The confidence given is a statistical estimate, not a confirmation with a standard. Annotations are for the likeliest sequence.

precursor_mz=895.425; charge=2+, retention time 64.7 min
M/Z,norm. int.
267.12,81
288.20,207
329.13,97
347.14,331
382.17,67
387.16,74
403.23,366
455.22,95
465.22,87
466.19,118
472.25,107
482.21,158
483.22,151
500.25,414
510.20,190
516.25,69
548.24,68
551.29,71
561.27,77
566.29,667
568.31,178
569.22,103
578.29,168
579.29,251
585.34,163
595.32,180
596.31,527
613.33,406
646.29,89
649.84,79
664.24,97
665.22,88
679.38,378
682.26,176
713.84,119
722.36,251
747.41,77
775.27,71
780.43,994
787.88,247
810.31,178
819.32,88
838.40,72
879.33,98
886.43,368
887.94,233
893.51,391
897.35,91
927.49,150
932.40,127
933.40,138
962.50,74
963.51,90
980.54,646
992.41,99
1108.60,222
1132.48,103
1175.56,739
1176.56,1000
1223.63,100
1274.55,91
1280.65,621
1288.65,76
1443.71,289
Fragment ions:
m/z 288.20: y2
m/z 403.23: y3
m/z 566.29: y4
m/z 679.38: y5
m/z 780.43: y6
m/z 893.51: y7
m/z 980.54: y8
m/z 1108.60: y9
m/z 1223.63: y10
m/z 1280.65: y11
m/z 1443.71: y12
m/z 722.36: y12++
m/z 787.88: y13++
m/z 838.40: y14++
m/z 347.14: b3
m/z 510.20: b4
m/z 682.26: b6
m/z 810.31: b7
m/z 897.35: b8
m/z 963.51: y8-NH3
m/z 713.84: y12-NH3++
m/z 329.13: b3-H2O
m/z 664.24: b6-H2O
m/z 665.22: b6-NH3
m/z 879.33: b8-H2O
m/z 992.41: b9-H2O
m/z 482.21: a4
m/z 886.43: precursor-H2O++
Match: NTMYGDQSITLYDIR
Certainty: 99%
Close rivals: nothing close
Mods: none
Share of listed intensity explained: 54%

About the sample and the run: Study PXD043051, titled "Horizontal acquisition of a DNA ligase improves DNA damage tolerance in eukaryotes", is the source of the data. The sample was sourced from Adineta vaga. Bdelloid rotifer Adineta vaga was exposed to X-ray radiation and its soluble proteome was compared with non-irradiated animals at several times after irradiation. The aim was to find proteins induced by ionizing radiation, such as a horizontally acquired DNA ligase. Sample details: material: whole animal soluble protein extract. Proteins were cut into peptides with trypsin. Instrument for these spectra: timsTOF Pro.